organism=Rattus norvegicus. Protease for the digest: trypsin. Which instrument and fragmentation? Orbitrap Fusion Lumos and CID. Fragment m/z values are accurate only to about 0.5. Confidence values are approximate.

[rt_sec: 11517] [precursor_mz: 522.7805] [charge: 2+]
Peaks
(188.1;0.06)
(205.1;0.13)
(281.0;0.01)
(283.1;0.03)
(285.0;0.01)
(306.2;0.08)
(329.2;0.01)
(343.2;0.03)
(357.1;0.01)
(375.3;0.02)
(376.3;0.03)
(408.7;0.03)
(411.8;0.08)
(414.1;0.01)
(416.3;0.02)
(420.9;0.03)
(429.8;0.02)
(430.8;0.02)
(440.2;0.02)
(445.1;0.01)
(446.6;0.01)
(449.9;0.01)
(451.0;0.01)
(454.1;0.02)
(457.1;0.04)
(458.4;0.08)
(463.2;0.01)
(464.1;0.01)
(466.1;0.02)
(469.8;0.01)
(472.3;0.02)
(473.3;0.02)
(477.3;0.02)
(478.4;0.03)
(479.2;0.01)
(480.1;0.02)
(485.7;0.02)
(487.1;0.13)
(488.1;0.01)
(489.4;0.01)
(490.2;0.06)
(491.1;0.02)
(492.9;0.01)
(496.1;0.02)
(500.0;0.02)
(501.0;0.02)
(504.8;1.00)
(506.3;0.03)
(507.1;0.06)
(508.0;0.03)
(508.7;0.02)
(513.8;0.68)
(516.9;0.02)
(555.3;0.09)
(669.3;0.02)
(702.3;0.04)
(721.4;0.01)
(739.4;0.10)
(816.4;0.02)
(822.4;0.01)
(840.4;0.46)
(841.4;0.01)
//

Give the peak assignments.
205.1 → y1 +W
306.2 → y2 +T
490.2 → y4 +PS
702.3 → y6 +PD
343.2 → b1 +[+229.1629]-I
555.3 → b3 +PD
739.4 → b5 +PS
840.4 → b6 +T
513.8 → precursor-H2O++
491.1 → y4 iso1
841.4 → b6 iso1

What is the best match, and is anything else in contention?
[+229.1629]-IPDPSTW [probable]

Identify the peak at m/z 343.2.
That peak, m/z 343.2, is b1: the first residue (I), charge 1+.

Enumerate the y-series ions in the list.
y1, y2, y4 and y6.

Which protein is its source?
Phosphoserine aminotransferase (Psat1, A0A0G2KAC0), residues 134 to 140 (other genes whose proteins hold it: 1).